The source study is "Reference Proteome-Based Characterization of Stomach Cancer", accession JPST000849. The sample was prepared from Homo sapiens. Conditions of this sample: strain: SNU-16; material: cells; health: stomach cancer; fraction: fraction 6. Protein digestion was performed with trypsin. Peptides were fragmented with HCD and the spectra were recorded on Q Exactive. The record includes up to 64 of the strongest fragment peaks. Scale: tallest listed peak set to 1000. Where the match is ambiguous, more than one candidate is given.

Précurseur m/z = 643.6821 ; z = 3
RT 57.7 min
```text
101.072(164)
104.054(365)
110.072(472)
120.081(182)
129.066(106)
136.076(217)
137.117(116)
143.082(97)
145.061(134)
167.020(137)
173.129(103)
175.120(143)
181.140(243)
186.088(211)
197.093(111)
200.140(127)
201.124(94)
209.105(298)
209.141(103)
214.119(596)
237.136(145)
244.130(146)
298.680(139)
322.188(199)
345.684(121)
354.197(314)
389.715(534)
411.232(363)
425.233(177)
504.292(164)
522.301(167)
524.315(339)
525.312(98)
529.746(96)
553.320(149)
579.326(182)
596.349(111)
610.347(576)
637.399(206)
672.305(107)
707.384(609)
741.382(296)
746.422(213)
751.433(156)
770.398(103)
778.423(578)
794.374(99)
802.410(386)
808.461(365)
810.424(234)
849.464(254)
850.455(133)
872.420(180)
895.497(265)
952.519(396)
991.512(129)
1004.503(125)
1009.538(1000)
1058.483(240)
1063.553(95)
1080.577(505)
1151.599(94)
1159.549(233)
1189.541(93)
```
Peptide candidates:
#1 AHLTVGQAAAGGSGNLLTER[Label:13C(6)]	99%
Theoretical neutral mass: 1928.0171 Da
Precursor mass error: +3.8 ppm
Bond coverage: 16 of 19
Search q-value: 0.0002
Species: Homo sapiens
Neutral mass: 1928.024 Da
Labelled peaks: 181.140 y1 +R[Label:13C(6)]; 411.232 y3 +TE; 524.315 y4 +L; 637.399 y5 +L; 808.461 y7 +GN; 895.497 y8 +S; 952.519 y9 +G; 1009.538 y10 +G; 1080.577 y11 +A; 209.105 b2 +AH; 322.188 b3 +L; 522.301 b5 +TV; 579.326 b6 +G; 707.384 b7 +Q; 354.197 b7++; 778.423 b8 +A; 389.715 b8++; 849.464 b9 +A; 425.233 b9++; 810.424 b18++; 1063.553 y11-NH3; 504.292 b5-H2O; 345.684 b7-NH3++; 129.066 int. AG; 143.082 int. AA; 145.061 int. GS; 173.129 int. TV-CO; 186.088 int. GQ; 201.124 int. TV; 214.119 int. AAA; 101.072 imm. Q; 110.072 imm. H